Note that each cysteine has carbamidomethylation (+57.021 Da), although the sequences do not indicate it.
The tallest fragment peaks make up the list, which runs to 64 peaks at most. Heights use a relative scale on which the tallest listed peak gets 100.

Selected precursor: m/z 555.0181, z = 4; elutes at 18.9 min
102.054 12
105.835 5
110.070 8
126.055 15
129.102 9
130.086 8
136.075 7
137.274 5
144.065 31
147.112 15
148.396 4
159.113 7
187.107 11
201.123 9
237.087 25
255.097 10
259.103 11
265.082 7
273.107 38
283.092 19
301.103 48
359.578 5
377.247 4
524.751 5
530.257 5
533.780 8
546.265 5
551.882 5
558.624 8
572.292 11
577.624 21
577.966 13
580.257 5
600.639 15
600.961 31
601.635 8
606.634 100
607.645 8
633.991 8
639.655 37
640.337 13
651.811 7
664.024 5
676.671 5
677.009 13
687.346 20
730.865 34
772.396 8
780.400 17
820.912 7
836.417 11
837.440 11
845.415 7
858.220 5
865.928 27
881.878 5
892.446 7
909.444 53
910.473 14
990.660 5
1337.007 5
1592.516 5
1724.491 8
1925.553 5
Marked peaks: y1 +K (147.112), y11++ (687.346), y12++ +S (730.865), y13++ +V (780.400), y14+++ +N (558.624), y15++ +G (865.928), y15+++ (577.624), y16++ +S (909.444), y16+++ (606.634), y17+++ +V (639.655), b2 +[Acetyl]-EE (301.103), y1-H2O (129.102), y1-NH3 (130.086), b2-H2O (283.092), a1 (144.065), a2 (273.107), int. VS-CO (159.113), int. VS (187.107), int. SGN (259.103), imm(E) (102.054), imm(H) (110.070), imm(Y) (136.075)
Sequence: [Acetyl]-EEVSGNVSPGTRREYHTEK
Confidence: 90%
PTMs: acetylation on the N-terminus; Molecular formula: C92H145N29O35; Theoretical neutral mass: 2216.0458 Da; Precursor error: -1.1 ppm; Share of listed intensity explained: 60%; Bonds covered: 8 of 18; Protein: Fibrinogen alpha chain (FGA, P02671); Organism: Homo sapiens; Precursor neutral mass: 2216.043 Da

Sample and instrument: Sample origin: Homo sapiens. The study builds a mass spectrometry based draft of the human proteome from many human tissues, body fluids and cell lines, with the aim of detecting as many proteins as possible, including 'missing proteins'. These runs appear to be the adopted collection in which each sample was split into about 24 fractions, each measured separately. Precursor fragmentation: HCD.